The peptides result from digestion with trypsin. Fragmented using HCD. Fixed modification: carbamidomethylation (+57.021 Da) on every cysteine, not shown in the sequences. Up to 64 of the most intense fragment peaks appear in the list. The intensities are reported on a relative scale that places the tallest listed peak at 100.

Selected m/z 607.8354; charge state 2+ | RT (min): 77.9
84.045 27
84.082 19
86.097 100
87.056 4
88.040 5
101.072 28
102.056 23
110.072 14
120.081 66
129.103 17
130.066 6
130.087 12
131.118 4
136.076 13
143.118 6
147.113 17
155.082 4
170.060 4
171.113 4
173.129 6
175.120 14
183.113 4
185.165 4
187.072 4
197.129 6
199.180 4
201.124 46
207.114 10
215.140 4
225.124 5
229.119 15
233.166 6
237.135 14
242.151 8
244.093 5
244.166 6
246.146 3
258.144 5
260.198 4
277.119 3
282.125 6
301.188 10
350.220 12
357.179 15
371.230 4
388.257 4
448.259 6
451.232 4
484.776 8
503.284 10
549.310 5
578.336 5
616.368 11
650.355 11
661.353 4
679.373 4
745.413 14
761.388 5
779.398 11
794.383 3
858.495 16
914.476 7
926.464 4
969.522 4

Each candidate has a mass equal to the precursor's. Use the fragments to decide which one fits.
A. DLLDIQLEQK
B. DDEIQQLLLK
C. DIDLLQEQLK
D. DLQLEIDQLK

Answer: D, DLQLEIDQLK.

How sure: confident
Identified fragments:
imm. E-H2O: 84.045
imm. K-NH3: 84.082
imm. L/I: 86.097
a1: 88.040
imm. Q: 101.072
imm. E: 102.056
y1-H2O: 129.103
y1-NH3: 130.087
y1: 147.113
a2: 201.124
b2: 229.119
y2: 260.198
b3: 357.179
y3-NH3: 371.230
y3: 388.257
y8-H2O^2: 484.776
y4: 503.284
y5: 616.368
y6: 745.413
y7: 858.495
y8-NH3: 969.522
Probable co-eluting peptide: VHILDTESFETTFGPK/3 at m/z 607.64, with b2 237.135, y2 244.166, y3 301.188, b3 350.220, y4 448.259, y5 549.310, b5 578.336, y6 650.355, y7 779.398, y8 926.464